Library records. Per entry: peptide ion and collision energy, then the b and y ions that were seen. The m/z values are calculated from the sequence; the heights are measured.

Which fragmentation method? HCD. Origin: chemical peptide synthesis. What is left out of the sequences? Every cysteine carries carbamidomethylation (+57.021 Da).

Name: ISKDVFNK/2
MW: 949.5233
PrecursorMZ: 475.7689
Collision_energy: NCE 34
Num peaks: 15
147.113 43 y1
201.123 20 b2
261.156 43 y2
329.218 3 b3
375.711 25 y6²⁺
408.224 57 y3
419.227 59 y7²⁺
444.245 16 b4
507.293 35 y4
543.314 9 b5
622.320 89 y5
690.382 5 b6
750.414 42 y6
804.425 3 b7
837.446 100 y7

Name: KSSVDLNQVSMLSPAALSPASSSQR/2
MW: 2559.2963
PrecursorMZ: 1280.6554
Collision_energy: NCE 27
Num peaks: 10
517.262 33 b5
732.363 67 y7
819.396 50 y8
971.516 50 b9
1171.607 100 y12
1258.639 83 y13
1302.672 50 b12
1371.723 33 y14
1389.704 50 b13
1589.795 50 y16

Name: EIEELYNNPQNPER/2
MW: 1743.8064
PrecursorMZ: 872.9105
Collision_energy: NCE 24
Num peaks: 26
175.119 7 y1
243.134 11 b2
304.162 2 y2
372.177 21 b3
401.214 74 y3
501.219 32 b4
515.257 27 y4
566.263 2 y9²⁺
614.303 23 b5
622.805 3 y10²⁺
643.316 5 y5
687.326 2 y11²⁺
740.369 100 y6
751.847 7 y12²⁺
777.367 13 b6
854.411 38 y7
891.409 6 b7
968.454 56 y8
1005.452 15 b8
1102.505 2 b9
1131.518 71 y9
1230.564 3 b10
1244.602 21 y10
1344.607 7 b11
1373.644 12 y11
1502.687 8 y12

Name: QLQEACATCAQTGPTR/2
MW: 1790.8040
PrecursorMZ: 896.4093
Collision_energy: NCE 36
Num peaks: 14
175.119 13 y1
242.150 33 b2
370.208 15 b3
430.241 34 y4
531.289 39 y5
659.347 13 y6
730.384 16 y7
890.415 59 y8
991.463 94 y9
1062.500 100 y10
1222.530 88 y11
1293.567 71 y12
1422.610 48 y13
1550.669 15 y14